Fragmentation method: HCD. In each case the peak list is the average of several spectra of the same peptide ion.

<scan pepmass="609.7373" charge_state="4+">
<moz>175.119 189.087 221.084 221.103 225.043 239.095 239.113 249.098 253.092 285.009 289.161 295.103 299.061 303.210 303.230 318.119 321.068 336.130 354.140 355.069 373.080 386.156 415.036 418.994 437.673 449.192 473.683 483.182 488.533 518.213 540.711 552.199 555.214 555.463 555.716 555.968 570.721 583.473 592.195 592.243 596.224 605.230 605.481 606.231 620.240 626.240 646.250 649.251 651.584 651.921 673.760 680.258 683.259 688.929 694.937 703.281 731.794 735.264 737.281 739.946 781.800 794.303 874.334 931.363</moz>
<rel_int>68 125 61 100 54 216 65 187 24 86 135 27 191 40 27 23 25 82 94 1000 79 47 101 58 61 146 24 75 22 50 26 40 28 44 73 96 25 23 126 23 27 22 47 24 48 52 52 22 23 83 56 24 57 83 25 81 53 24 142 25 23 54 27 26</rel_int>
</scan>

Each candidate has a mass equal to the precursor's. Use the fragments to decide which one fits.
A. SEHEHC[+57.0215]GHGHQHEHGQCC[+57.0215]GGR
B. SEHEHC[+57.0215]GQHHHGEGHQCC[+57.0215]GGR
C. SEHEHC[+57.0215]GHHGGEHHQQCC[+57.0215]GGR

The peptide is SEHEHC[+57.0215]GHGHQHEHGQCC[+57.0215]GGR (A). Matched b and y ion counts: 18 for A, 14 for B and 12 for C.

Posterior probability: 0.99
Marked peaks: y1 at 175.119 | a2 at 189.087 | y3 at 289.161 | internal CC[+57.0215]G at 321.068 | b3-H2O at 336.130 | b3 at 354.140 | y8²⁺ at 437.673 | y4 at 449.192 | b4 at 483.182 | y5 at 552.199 | y19⁴⁺ at 555.716 | y19⁴⁺ 13C at 555.968 | y10²⁺ at 570.721 | a5 at 592.243 | precursor-H2O⁴⁺ at 605.230 | precursor-NH3⁴⁺ at 605.481 | y16³⁺ at 606.231 | b5 at 620.240 | y11-NH3²⁺ at 626.240 | y17³⁺ at 651.921 | y6 at 680.258 | y18³⁺ at 694.937 | y12²⁺ at 703.281 | y13²⁺ at 731.794 | y7 at 737.281 | b13²⁺ at 781.800 | y8 at 874.334